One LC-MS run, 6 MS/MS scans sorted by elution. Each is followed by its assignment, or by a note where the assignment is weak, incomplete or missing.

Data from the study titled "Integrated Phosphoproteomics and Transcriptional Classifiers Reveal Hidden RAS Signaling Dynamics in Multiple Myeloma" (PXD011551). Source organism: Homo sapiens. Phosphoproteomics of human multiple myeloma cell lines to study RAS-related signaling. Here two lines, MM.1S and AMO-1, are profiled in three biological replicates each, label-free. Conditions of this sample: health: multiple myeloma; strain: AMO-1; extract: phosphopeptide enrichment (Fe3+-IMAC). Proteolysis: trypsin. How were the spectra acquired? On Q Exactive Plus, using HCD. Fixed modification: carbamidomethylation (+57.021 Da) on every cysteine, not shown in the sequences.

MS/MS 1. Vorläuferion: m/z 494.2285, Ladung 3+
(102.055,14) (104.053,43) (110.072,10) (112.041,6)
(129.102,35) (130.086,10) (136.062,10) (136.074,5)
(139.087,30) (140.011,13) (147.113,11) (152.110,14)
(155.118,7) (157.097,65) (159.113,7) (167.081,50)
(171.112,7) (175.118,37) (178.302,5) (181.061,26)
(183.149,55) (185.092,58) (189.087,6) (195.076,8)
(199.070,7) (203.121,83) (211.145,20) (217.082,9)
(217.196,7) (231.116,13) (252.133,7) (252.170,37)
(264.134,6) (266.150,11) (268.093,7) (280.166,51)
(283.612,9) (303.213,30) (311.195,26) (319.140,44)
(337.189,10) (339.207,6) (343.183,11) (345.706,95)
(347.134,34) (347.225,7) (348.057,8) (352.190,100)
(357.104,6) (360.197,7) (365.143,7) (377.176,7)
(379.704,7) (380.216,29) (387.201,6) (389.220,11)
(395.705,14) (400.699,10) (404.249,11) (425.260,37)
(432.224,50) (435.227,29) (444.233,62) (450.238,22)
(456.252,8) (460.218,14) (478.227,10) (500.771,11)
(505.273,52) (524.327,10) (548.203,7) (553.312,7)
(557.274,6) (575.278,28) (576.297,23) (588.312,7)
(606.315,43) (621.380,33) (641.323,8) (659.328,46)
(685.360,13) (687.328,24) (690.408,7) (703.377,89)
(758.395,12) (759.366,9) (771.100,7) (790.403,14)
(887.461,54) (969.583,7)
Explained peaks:
352.190,y6++
703.377,y6
444.233,y8++
887.461,y8
505.273,y4
606.315,y5
129.102,y1-H2O
303.213,y2
435.227,y8-H2O++
460.218,TSDR internal
102.055,a1
790.403,y7
395.705,y7++
152.110,y2++
685.360,y6-H2O
343.183,y6-H2O++
147.113,y1
500.771,y9++
130.086,y1-NH3
217.082,b2
199.070,b2-H2O
588.312,y5-H2O
189.087,a2
Best match: ESS[+79.9663]PIPSPTSDRK
Certainty: 0.90
Alternatives: ES[+79.9663]SPIPSPTSDRK - 0.05

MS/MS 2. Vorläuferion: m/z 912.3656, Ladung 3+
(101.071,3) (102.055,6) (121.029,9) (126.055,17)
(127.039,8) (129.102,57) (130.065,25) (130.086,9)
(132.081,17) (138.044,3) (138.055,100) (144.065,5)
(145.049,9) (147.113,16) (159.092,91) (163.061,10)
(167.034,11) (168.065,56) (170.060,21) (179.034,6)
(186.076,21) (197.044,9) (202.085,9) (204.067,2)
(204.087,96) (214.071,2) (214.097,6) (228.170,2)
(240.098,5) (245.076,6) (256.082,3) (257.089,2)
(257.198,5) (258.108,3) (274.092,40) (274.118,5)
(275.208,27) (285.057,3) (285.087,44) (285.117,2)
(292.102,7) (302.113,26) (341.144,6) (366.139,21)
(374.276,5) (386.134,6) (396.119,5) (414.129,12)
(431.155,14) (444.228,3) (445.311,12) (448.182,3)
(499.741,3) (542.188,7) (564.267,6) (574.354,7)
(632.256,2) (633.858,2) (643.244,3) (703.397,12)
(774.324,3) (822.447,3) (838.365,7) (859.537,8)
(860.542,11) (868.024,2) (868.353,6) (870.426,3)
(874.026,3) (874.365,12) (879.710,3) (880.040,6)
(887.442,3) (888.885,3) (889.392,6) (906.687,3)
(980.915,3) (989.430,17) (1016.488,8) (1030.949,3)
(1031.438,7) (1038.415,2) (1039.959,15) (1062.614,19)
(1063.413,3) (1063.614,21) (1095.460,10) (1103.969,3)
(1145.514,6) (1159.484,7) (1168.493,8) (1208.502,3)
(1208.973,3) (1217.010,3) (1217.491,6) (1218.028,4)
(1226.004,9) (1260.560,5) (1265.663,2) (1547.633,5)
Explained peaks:
159.092,W immonium
129.102,y1-H2O
275.208,y2
302.113,b2
989.430,y18-H3PO4++
147.113,y1
1039.959,y19-H3PO4++
431.155,b3
703.397,y6
445.311,y4
130.086,y1-NH3
1016.488,y9-H3PO4
1168.493,y21-H3PO4++
542.188,b4-NH3
838.365,y15-H3PO4++
574.354,y5
889.392,y16-H3PO4++ isotope
102.055,E immonium
880.040,p-H3PO4+++ isotope
1217.491,y21++
1260.560,y11-H3PO4
257.198,y2-H2O
374.276,y3
274.118,a2
1547.633,y14-H3PO4
888.885,y16-H3PO4++
101.071,Q immonium
774.324,y14-H3PO4++
1208.973,y21-NH3++
887.442,y8-H3PO4
879.710,p-H3PO4+++
444.228,y8-H3PO4++
906.687,p-NH3+++
1038.415,y18++
Best match: WDEQTSNTKGDDDEES[+79.9663]DEEAVKK
Certainty: 0.99

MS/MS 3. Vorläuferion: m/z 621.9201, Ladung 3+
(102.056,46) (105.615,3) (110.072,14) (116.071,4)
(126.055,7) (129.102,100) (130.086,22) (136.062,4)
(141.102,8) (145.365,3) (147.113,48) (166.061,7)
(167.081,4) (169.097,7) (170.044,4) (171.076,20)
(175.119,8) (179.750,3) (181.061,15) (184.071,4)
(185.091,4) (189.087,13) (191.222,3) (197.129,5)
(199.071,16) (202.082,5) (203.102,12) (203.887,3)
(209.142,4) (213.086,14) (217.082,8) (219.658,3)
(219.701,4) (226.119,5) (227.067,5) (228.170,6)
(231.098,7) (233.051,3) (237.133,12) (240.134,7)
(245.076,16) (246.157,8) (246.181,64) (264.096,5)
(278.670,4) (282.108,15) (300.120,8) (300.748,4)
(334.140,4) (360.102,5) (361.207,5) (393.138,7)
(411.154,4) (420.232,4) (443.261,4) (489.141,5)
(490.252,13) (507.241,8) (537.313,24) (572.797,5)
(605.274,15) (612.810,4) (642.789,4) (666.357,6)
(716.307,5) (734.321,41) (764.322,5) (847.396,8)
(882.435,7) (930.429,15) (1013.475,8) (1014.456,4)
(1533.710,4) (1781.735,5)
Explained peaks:
129.102,y1-H2O
246.181,y2
147.113,y1
102.056,a1
734.321,y6
130.086,y1-NH3
199.071,b2-H2O
245.076,ED internal
605.274,y5
930.429,y8-H3PO4
213.086,TE-H2O internal
189.087,a2
490.252,y4
203.102,TE-CO internal
847.396,y7
300.120,b3-H2O
217.082,b2
231.098,TE internal
228.170,y2-H2O
360.102,DED internal
361.207,y3
227.067,ED-H2O internal
716.307,y6-H2O
202.082,SN internal
184.071,SN-H2O internal
Best match: ESTESSNTT[+79.9663]IEDEDVK
Certainty: 0.35
Alternatives: ESTES[+79.9663]SNTTIEDEDVK - 0.20; ESTESS[+79.9663]NTTIEDEDVK - 0.20; ESTESSNT[+79.9663]TIEDEDVK - 0.10

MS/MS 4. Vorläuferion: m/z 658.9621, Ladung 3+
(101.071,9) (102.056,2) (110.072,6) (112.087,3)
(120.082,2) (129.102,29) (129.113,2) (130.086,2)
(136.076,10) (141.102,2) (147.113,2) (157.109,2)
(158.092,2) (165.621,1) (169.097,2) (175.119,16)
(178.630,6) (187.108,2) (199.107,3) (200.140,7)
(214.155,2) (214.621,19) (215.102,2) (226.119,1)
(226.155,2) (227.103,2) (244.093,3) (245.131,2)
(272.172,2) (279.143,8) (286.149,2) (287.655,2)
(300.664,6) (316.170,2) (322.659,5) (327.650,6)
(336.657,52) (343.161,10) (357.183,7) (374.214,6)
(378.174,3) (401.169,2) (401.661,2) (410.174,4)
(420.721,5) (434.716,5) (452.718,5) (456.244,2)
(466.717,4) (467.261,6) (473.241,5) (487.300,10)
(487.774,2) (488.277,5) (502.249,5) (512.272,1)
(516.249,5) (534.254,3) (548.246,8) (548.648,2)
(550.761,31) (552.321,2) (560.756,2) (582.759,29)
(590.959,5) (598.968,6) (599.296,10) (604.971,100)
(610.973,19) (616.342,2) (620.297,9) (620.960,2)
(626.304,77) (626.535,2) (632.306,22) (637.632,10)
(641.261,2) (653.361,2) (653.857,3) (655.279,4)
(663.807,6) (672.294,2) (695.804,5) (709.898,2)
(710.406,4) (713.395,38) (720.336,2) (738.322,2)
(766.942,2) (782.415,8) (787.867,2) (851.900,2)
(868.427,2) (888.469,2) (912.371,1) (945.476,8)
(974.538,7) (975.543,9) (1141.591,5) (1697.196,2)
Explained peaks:
626.304,p-H3PO4+++
336.657,b5++
713.395,y6
582.759,b9-H3PO4++
214.621,b3++
175.119,y1
637.632,p-CH4SO+++
136.076,Y immonium
487.300,y4
101.071,Q immonium
279.143,b4++
548.246,b8++
782.415,y7-H3PO4
945.476,y8-H3PO4
374.214,y3
327.650,b5-H2O++
473.241,y8-H3PO4++
695.804,b11-H3PO4++
466.717,b7++
655.279,b5-NH3
410.174,b6++
199.107,PE-CO internal
112.087,R-NH3 immonium
102.056,E immonium
157.109,b2++
616.342,y5
851.900,b14-H3PO4++
227.103,PE internal
286.149,y2-NH3
401.661,b6-NH3++
401.169,b6-H2O++
868.427,b7-CH4SO
158.092,y1-NH3
787.867,b13-H3PO4++
129.113,a1
Best match: RRDEDM[+15.9949]LYS[+79.9663]PELAQR
Certainty: 0.99

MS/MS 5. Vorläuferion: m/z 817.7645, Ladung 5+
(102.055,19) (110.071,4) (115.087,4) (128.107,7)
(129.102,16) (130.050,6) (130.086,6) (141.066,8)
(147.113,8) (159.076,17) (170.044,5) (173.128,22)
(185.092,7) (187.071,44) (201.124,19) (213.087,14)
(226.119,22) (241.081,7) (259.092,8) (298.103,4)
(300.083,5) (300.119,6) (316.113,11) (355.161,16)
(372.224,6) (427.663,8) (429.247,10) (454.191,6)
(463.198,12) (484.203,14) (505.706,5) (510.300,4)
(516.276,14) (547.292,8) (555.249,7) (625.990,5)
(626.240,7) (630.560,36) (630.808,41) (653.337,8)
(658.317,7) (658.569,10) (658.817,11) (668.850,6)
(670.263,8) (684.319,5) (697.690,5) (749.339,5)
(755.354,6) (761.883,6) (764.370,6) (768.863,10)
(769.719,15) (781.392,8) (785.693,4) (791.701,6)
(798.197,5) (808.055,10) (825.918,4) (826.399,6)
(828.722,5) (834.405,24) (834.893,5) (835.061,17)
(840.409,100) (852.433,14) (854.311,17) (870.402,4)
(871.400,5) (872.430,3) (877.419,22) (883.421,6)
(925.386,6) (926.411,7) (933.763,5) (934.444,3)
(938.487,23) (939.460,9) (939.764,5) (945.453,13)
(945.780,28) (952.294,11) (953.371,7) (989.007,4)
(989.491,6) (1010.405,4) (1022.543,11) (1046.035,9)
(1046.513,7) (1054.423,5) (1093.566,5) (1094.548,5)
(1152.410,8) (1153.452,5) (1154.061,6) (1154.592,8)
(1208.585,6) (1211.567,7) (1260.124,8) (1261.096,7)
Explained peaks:
840.409,y24+++
945.780,y27+++ isotope
938.487,y18++
173.128,a2
102.055,E immonium
201.124,b2
129.102,y1-H2O
355.161,PQE internal
769.719,y22+++
516.276,y5
852.433,y8
484.203,PQEE internal
945.453,y27+++
316.113,EAD internal
1022.543,y10
429.247,y4
808.055,y23+++
1046.035,y20++
1260.124,y24++
147.113,y1
547.292,y11++
653.337,y6
1152.410,b10
781.392,y7
670.263,PQEEAD internal
1211.567,y23++
761.883,y15++
764.370,y7-NH3
1154.061,y22++
883.421,y25+++
668.850,y13++
1208.585,y12
300.119,PDS internal
130.086,y1-NH3
755.354,b7
372.224,y3
684.319,b6
697.690,y20+++
1093.566,y11
625.990,y18+++
1054.423,b10-H3PO4
989.007,y19++
298.103,EAD-H2O internal
110.071,H immonium
825.918,y16++
Best match: VTPQEEADS[+79.9663]DVGEEPDSENTPQKADKDAGLAQHSGPQK
Certainty: 0.98

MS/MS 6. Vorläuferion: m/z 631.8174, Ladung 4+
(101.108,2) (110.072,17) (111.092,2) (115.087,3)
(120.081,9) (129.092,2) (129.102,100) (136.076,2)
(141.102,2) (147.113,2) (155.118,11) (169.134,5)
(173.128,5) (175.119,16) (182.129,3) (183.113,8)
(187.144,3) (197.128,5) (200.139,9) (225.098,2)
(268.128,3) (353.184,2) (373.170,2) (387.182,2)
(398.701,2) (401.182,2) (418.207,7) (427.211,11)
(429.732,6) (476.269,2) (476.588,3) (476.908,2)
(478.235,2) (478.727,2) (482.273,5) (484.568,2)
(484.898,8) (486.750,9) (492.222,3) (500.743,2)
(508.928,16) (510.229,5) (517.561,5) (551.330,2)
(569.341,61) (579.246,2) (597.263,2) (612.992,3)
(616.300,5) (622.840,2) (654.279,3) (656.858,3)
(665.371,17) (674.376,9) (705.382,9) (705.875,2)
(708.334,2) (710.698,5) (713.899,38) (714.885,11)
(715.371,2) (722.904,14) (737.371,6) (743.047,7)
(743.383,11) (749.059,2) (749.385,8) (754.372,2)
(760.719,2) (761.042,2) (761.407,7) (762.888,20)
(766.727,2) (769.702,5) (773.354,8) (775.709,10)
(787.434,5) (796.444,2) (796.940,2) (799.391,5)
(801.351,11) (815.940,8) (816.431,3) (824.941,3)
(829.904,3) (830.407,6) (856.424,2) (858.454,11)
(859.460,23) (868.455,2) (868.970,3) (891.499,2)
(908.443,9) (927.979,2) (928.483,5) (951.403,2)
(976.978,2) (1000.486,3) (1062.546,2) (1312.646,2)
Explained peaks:
569.341,y5
713.899,y14-H3PO4++
859.460,y17-H3PO4++
762.888,y14++
665.371,y13-H3PO4++
110.072,H immonium
175.119,y1
508.928,y14+++
427.211,b9++
775.709,y22+++
120.081,F immonium
908.443,y17++
200.139,b2
183.113,b2-NH3
815.940,y16-H3PO4++
418.207,b9-H2O++
169.134,PV-CO internal
616.300,y11++
510.229,PSTSH internal
197.128,PV internal
799.391,y23+++
787.434,y15-H3PO4++
1000.486,b10
182.129,b2-H2O
101.108,a1
225.098,SH internal
373.170,PSTS internal
754.372,y14-NH3++
976.978,y18++
398.701,b8++
551.330,y5-H2O
500.743,b10++
856.424,y16-NH3++
597.263,PSTSHS internal
1312.646,y12-H2O
Best match: KAPSTSHSGFPPVANGPRS[+79.9663]PPSLR
Certainty: 0.99